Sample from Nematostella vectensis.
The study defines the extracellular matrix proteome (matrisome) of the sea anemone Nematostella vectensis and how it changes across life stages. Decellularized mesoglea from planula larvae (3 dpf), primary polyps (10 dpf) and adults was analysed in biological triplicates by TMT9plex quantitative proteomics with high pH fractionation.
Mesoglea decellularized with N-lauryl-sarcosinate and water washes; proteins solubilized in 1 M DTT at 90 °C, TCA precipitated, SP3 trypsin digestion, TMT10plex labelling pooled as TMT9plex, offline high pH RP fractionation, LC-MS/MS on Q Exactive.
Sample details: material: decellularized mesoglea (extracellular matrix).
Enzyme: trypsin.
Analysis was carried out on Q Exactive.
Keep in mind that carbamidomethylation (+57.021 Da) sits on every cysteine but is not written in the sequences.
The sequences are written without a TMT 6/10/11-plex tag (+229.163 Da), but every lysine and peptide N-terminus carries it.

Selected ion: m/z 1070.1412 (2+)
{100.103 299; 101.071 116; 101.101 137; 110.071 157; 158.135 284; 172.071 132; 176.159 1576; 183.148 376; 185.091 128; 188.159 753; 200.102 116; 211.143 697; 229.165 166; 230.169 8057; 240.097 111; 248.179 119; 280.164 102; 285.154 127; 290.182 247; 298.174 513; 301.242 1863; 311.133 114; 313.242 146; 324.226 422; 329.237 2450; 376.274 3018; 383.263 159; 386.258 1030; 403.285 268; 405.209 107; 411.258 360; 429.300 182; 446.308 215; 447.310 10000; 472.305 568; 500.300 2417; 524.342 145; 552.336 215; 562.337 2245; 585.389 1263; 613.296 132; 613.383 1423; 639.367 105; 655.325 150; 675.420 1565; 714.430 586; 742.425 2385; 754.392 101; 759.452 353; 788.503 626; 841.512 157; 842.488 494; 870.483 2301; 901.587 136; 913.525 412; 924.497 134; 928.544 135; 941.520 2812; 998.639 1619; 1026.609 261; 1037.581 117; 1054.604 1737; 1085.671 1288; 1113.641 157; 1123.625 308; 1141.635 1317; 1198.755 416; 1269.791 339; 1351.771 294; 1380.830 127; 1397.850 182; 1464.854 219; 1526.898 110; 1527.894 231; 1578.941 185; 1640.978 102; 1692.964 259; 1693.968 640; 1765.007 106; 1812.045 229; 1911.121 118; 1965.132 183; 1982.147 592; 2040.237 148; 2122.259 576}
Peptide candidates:
#1 VGNLEQAISPLIIDAK, very strong
Mods: only the fixed ones | Elemental formula: C91[13C]8H169N21[15N]2O28 | Monoisotopic mass: 2138.2717 Da | Mass error: -1.8 ppm | Bond coverage: 15 of 15 | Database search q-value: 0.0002 | Protein: Vinculin (NEMVEDRAFT_v1g245872, A7SKI3) | Position in protein: 677-692 | Protein's organism: Nematostella vectensis | Stretches of unproven order: none
Assigned peaks: 101.071 = imm Q | 172.071 = int. GN | 183.148 = int. PL-CO | 185.091 = int. SP | 200.102 = int. QA | 211.143 = int. PL | 230.169 = intact tag | 280.164 = int. ISP-H2O | 285.154 = int. GNL | 298.174 = int. ISP | 301.242 = a1 | 324.226 = int. PLI | 329.237 = b1 | 376.274 = y1 | 386.258 = b2 | 411.258 = int. ISPL | 429.300 = y2-H2O | 447.310 = y2 | 472.305 = a3 | 500.300 = b3 | 552.336 = int. PLIID | 562.337 = y3 | 585.389 = a4 | 613.383 = b4 | 675.420 = y4 | 714.430 = a5 | 742.425 = b5 | 788.503 = y5 | 842.488 = a6 | 870.483 = b6 | 901.587 = y6 | 913.525 = a7 | 924.497 = b7-NH3 | 941.520 = b7 | 998.639 = y7 | 1026.609 = a8 | 1037.581 = b8-NH3 | 1054.604 = b8 | 1085.671 = y8 | 1113.641 = a9 | 1123.625 = b9-H2O | 1141.635 = b9 | 1198.755 = y9 | 1269.791 = y10 | 1351.771 = b11 | 1380.830 = y11-NH3 | 1397.850 = y11 | 1464.854 = b12 | 1526.898 = y12 | 1692.964 = b14